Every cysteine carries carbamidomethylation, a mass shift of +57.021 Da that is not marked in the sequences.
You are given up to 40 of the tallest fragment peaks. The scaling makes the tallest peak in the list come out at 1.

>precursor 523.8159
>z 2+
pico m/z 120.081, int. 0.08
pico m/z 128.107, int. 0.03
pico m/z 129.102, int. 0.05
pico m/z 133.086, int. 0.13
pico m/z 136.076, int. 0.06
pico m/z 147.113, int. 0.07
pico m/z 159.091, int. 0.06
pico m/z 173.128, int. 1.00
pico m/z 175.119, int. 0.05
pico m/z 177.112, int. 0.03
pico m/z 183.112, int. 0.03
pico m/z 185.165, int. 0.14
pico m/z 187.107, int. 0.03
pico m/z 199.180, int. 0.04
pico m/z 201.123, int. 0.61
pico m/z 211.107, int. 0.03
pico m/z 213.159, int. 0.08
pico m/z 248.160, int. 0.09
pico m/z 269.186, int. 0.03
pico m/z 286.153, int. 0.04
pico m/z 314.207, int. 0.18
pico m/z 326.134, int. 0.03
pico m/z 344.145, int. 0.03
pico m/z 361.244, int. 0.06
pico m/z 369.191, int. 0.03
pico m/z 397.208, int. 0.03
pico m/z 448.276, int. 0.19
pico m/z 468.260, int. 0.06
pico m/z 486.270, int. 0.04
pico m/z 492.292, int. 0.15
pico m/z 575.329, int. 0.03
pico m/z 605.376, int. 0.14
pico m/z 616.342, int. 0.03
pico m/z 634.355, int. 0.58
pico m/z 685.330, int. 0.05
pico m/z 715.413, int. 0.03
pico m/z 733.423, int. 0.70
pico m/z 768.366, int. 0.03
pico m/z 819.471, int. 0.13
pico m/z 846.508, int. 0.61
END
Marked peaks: y1-H2O (129.102); y1 (147.113); imm W (159.091); a2 (173.128); b2-H2O (183.112); internal-IV-CO (185.165); b2 (201.123); internal-IV (213.159); y2 (248.160); internal-VW (286.153); b3 (314.207); y3 (361.244); y4 (448.276); internal-IVWS (486.270); y5-H2O (616.342); y5 (634.355); y6-H2O (715.413); y6 (733.423); y7 (846.508)
Rank 1: SIIVWSITK
Probability: 35%
Lower-ranked matches: SLIVWSLTK 30%; SIIVWSLTK 30%
Neutral mass: 1045.617 Da

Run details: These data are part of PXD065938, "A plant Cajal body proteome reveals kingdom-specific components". Organism: Nicotiana benthamiana. The sample: material: leaf nuclear fractions and isolated Cajal bodies; extract: fluorescence-activated sorted nuclei and particles, crosslink reversed; method: label-free, Orbitrap Exploris 480, top20 HCD; pooled peak list. The proteins were cleaved with trypsin. Charge deconvolution was applied to those fragments whose charge was readable.